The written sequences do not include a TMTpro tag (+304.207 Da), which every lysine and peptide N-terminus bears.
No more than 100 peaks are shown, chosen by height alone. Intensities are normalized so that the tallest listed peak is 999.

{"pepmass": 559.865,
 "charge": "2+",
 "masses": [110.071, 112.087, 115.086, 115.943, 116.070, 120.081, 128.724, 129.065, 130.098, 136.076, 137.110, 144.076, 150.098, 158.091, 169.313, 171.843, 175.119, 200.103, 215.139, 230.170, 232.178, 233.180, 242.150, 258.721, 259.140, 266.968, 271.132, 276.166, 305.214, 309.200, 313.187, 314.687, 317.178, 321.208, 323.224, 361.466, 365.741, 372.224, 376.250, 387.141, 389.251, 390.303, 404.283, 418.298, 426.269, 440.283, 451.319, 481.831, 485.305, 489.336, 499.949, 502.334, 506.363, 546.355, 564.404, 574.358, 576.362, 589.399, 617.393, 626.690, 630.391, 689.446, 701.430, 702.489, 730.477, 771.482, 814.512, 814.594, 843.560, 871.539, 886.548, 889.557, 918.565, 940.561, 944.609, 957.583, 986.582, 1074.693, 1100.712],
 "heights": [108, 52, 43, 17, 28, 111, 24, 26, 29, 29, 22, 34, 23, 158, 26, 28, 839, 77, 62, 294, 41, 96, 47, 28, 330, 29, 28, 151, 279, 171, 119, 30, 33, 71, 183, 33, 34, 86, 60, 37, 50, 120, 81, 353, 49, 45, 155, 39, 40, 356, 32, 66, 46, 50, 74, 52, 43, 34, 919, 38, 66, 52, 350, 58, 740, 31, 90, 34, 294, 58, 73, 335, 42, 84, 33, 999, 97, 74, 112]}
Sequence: LAQLITR
Reliability: 0.50
Lower-ranked matches: LAQIITR, 0.50
Neutral mass: 1117.715 Da
Fragment matches (top candidate):
m/z 617.393: b3+
m/z 175.119: y1+
m/z 730.477: b4+
m/z 489.336: b2+
m/z 418.298: b1+
m/z 701.430: y6+
m/z 259.140: y2-NH3+
m/z 843.560: b5+
m/z 305.214: intact tag
m/z 158.091: y1-NH3+
m/z 276.166: y2+
m/z 390.303: a1+
m/z 313.187: internal AQL
m/z 372.224: y3-NH3+
m/z 200.103: internal AQ
m/z 502.334: y4+
m/z 630.391: y5+
m/z 215.139: internal IT
m/z 112.087: Imm-R-NH3
m/z 389.251: y3+
m/z 426.269: internal AQLI
m/z 242.150: internal QL
m/z 485.305: y4-NH3+
m/z 589.399: a3+
m/z 944.609: b6+

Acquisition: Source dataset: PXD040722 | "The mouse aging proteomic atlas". Sample origin: Mus musculus. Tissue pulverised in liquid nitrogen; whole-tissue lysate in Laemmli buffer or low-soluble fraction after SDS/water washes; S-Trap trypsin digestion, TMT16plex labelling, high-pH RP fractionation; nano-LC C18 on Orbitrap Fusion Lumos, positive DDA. Conditions of this sample: strain: C57BL/6J; genotype: wild type; mixed in run: ages 6, 15, 24 and 30 months. Peptides were generated by digestion with trypsin. Instrument of acquisition: Orbitrap Fusion Lumos.